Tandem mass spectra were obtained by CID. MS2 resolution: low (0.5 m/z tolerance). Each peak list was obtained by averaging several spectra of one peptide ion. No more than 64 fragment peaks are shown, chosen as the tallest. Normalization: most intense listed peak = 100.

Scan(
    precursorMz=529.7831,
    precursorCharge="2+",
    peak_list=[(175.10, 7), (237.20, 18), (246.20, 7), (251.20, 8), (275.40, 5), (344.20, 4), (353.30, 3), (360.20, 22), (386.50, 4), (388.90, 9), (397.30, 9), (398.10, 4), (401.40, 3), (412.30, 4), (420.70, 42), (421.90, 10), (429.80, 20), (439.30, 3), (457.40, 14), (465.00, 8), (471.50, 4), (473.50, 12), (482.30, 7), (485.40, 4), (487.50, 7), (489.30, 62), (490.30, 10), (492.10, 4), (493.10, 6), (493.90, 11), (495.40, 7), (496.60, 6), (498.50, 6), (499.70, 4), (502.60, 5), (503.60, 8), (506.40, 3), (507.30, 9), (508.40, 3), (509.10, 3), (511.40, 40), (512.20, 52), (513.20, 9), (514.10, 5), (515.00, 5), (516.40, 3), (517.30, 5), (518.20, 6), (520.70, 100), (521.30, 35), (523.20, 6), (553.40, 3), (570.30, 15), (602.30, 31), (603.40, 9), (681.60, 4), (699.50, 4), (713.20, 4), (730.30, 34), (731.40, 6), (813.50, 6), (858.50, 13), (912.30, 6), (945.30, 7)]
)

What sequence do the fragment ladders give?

Neutral precursor mass: 1057.552 Da, from m/z 529.7831 at charge 2+.

Reading from the C-terminal end, the y series starts at water plus a proton (19.018):
y1 175.10: +156.08 = R
y2 246.20: +71.10 = A
y3 360.20: +114.00 = N
y4 489.30: +129.10 = E
y5 602.30: +113.00 = L/I
y6 730.30: +128.00 = K/Q
y7 858.50: +128.20 = K/Q
Difference between MH+ and the last y ion: 200.06 = a gap that may be A + E, or C + P, or L/I + S, or T + V (this step gives no order)

Reading the b ions from the N-terminus, with a proton (1.007) as the start:
b? 457.40: +456.39 = a gap, not read here
b? 570.30: +112.90 = L/I
b? 699.50: +129.20 = E
b? 813.50: +114.00 = N
Spacing between the final b ion and MH+ minus water: 227.05 = a gap that may be A + R, or K/Q + V, or L/I + N (this step gives no order)

Result: <200.06>(K/Q)(K/Q)LENAR, incomplete where a mass is shown. Leu and Ile weigh the same, so both are written L.

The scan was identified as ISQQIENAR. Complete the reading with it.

200.06: IS, 200.116 by calculation
The peptide's calculated mass is 1057.552 Da.

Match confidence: high
Fragment ions: 520.70 -> precursor-H2O^2 | 489.30 -> y4 | 730.30 -> y6 | 602.30 -> y5 | 360.20 -> y3 | 429.80 -> y7^2 | 570.30 -> b5 | 457.40 -> b4 | 858.50 -> y7 | 473.50 -> y8^2 | 490.30 -> y4+i | 603.40 -> y5+i | 246.20 -> y2 | 175.10 -> y1 | 731.40 -> y6+i | 813.50 -> b7 | 699.50 -> b6 | 439.30 -> b4-H2O | 553.40 -> b5-NH3